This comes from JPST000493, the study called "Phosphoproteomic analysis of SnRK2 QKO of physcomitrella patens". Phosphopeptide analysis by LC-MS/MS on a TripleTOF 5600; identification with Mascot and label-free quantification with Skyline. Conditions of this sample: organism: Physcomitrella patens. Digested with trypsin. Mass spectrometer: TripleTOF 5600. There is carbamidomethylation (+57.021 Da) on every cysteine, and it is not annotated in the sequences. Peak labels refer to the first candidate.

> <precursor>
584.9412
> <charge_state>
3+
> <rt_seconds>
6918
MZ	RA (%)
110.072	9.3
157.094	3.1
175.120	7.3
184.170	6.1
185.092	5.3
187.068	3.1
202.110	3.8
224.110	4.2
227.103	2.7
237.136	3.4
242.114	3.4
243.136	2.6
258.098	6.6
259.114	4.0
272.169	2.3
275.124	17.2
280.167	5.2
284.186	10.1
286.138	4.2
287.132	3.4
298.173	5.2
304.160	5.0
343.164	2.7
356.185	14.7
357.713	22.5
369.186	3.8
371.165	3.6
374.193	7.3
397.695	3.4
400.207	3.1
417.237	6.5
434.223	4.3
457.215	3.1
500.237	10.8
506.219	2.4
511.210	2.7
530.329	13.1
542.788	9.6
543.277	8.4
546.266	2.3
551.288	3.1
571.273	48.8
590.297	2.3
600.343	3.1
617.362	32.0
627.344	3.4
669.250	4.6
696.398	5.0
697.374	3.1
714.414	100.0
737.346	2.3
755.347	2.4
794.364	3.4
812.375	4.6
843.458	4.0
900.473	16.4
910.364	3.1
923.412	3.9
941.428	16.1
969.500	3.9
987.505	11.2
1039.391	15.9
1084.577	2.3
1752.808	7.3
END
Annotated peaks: 110.07: immonium H; 175.12: y1; 185.09: internal PS; 227.10: internal EP; 237.14: internal HV; 242.11: internal PSG; 243.14: internal LE; 275.12: b2; 286.14: b6-H3PO4^2; 287.13: y2-NH3; 304.16: y2; 356.19: b3-H2O; 357.71: y6^2; 374.19: b3; 500.24: b5-H3PO4; 530.33: y4; 542.79: y10^2; 571.27: b6-H3PO4; 600.34: y5-NH3; 617.36: y5; 669.25: b6; 696.40: y6-H2O; 697.37: y6-NH3; 714.41: y6; 755.35: b8-H3PO4; 812.38: b9-H3PO4; 843.46: y7; 900.47: y8; 910.36: b9; 941.43: b10-H3PO4; 969.50: y9-H2O; 987.51: y9; 1039.39: b10; 1084.58: y10; 1752.81: p
Peptide matches:
1. HHVGS[Phospho]APSGEPSLLER: 0.99
PTMs: phosphorylation on S5 | Chemical formula: C71H114N23O27P | Theoretical neutral mass: 1751.7992 Da | Matched intensity: 78% | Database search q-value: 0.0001 | Neutral mass: 1751.802 Da | Residues whose order the peaks leave open: G4-A6